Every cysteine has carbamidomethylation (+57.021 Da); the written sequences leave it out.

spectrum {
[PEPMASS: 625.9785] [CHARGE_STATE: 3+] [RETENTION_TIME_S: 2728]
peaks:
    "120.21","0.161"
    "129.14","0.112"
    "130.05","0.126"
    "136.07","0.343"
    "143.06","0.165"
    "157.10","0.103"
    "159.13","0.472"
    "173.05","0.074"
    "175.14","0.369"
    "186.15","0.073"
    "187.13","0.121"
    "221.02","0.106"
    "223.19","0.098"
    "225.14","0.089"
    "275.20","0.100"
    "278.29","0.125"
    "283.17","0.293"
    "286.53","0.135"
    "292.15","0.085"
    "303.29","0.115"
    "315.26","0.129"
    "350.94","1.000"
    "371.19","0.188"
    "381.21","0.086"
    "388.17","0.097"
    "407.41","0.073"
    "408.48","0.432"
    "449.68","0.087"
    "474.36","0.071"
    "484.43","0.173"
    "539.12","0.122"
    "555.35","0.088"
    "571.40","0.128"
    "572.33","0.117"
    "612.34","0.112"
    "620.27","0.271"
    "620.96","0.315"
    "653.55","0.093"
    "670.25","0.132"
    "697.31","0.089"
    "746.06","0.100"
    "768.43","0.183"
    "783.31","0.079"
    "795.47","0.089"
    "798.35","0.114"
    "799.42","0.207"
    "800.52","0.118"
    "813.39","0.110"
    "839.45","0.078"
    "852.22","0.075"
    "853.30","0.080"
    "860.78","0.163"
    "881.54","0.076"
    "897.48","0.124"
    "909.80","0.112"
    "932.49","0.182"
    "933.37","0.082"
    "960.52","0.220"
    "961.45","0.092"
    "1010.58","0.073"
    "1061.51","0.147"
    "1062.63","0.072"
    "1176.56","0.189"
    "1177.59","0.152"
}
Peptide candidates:
* RNWNVEFDDAGAIGRR 0.99
Mods: none
Molecular formula: C80H122N28O25
Theoretical neutral mass: 1874.9136 Da
Precursor error: +0.0 ppm
Share of listed intensity explained: 51%
Bonds covered: 10 of 15
Protein's organism: Mycolicibacterium smegmatis
Observed mass: 1874.914 Da
Order taken from the database: W3-N4, F7-D8, G11-I13, G14-R15
Peak identities:
120.21: immonium F
129.14: a1
136.07: b2(2+)
157.10: y1-H2O
159.13: immonium W
175.14: y1
315.26: y6(2+)
350.94: y7(2+)
388.17: y3
408.48: y8(2+)
555.35: y5-NH3
571.40: b4
612.34: y6-NH3
620.27: prec-H2O(3+)
653.55: y12(2+)
670.25: b5
799.42: b6
800.52: b6 iso1
860.78: y15(2+)
1061.51: b8
1062.63: b8 iso1
1176.56: b9
1177.59: b9 iso1

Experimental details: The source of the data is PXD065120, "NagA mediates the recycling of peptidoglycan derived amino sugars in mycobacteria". The sample originates from Mycolicibacterium smegmatis. Recorded for this sample: material: whole cells; medium: Middlebrook 7H9; time: mid-exponential phase (OD600 0.8); genotype: wild type. The protein sample was treated with trypsin for digestion. MS instrument: Orbitrap Fusion. MS2 resolution: low (0.5 m/z tolerance).